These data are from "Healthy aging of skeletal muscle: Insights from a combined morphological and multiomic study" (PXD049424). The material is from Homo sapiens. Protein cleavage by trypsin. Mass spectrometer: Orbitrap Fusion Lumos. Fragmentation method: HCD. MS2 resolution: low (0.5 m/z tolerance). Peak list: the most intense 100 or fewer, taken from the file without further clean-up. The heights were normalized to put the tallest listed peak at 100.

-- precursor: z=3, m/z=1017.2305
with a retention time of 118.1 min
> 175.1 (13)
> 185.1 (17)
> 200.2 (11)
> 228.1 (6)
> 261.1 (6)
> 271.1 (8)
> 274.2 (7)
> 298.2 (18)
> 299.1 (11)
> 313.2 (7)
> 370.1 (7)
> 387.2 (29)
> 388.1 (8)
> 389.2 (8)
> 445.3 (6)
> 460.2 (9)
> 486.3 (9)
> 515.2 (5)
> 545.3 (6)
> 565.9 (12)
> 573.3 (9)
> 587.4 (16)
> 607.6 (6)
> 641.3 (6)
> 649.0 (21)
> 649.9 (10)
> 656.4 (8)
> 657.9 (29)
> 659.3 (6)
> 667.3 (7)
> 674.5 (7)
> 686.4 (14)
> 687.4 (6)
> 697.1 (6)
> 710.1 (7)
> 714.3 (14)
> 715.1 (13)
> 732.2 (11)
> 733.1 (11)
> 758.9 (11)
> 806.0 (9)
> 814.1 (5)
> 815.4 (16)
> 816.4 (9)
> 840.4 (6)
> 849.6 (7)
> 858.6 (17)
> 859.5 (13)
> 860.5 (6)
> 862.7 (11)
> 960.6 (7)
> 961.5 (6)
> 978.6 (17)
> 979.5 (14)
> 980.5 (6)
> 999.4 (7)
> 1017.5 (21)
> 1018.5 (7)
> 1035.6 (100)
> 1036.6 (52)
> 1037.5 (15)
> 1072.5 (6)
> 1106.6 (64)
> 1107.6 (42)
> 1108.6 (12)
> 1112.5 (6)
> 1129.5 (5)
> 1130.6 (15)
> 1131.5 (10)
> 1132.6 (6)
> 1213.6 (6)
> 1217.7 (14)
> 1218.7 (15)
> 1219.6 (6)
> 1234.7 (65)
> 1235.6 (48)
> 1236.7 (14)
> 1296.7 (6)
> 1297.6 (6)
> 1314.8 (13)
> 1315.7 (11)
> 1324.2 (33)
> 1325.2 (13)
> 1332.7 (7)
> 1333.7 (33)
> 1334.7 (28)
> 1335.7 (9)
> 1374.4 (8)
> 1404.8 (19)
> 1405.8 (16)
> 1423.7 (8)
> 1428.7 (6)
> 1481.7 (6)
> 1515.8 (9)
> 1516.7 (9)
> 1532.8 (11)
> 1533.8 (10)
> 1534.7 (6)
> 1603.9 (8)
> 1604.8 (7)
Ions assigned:
175.1	y1 +R
274.2	y2 +V
387.2	y3 +L
486.3	y4 +V
587.4	y5 +T
686.4	y6 +V
815.4	y7 +E
978.6	y8 +Y
1035.6	y9 +G
1106.6	y10 +A
1234.7	y11 +Q
1333.7	y12 +V
1404.8	y13 +A
1532.8	y14 +Q
1603.9	y15 +A
185.1	b2 +IA
298.2	b3 +I
445.3	b4 +F
573.3	b6 +GA
674.5	b7 +T
1130.6	b12
565.9	b12²⁺
1332.7	b14 +TT
1516.7	b16 +LA
758.9	b16²⁺
858.6	b18²⁺ +QA
370.1	y3-NH3
1217.7	y11-NH3
1515.8	y14-NH3
1423.7	y28-H2O²⁺
656.4	b7-H2O
999.4	b11-H2O
1112.5	b12-H2O
1213.6	b13-H2O
1314.8	b14-H2O
814.1	b17-H2O²⁺
849.6	b18-H2O²⁺
545.3	a6
714.3	b15-H2O²⁺ or b8-NH3
388.1	y3 isotope
687.4	y6 isotope
816.4	y7 isotope
1036.6	y9 isotope
1107.6	y10 isotope
1131.5	b12 isotope
1235.6	y11 isotope
1334.7	y12 isotope
1405.8	y13 isotope
1533.8	y14 isotope
1604.8	y15 isotope
Hits: {"IAIFGATGQTGLTTLAQAVQAGYEVTVLVR via the M+1 peak": "good"}
Modifications: none
Molecular formula: C137H226N36O42
Share of listed intensity explained: 65%
Cleavages seen: 22 of 29
Neutral mass: 3048.670 Da (M+1 peak)